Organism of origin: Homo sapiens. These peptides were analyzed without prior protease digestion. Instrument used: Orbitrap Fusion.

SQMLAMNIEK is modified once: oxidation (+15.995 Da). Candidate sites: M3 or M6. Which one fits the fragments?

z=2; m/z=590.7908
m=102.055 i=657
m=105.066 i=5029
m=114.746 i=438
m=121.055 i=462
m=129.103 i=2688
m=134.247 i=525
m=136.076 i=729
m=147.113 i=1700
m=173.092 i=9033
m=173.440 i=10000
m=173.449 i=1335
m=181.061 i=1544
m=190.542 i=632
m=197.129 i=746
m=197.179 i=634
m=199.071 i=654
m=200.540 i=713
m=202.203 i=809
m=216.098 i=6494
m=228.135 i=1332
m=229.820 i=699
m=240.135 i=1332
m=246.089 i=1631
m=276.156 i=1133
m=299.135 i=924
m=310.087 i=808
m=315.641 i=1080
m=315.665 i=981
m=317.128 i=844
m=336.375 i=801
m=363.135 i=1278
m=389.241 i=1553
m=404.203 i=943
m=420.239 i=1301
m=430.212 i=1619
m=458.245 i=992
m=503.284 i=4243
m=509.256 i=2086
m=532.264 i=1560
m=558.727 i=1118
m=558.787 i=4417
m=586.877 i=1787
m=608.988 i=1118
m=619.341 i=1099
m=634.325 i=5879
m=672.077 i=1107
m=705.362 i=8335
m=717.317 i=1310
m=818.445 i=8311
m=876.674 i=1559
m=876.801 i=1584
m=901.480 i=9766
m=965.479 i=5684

The modified site is M3, giving SQM(ox)LAMNIEK. Evidence: y5 at 634.325, y6 at 705.362 and y7 at 818.445. Fits M3. Does not fit M6.

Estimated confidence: 99%
Peaks accounted for: {"147.113": "y1 +K", "276.156": "y2 +E", "389.241": "y3 +I", "503.284": "y4 +N", "634.325": "y5 +M", "705.362": "y6 +A", "818.445": "y7 +L", "965.479": "y8 +M(ox)", "216.098": "b2 +SQ", "363.135": "b3 +M(ox)", "129.103": "y1-18", "901.480": "y8-64", "199.071": "b2-17", "299.135": "b3-64", "558.787": "precursor-64^2", "317.128": "int(AMN)", "430.212": "int(LAMN)", "102.055": "immonium E"}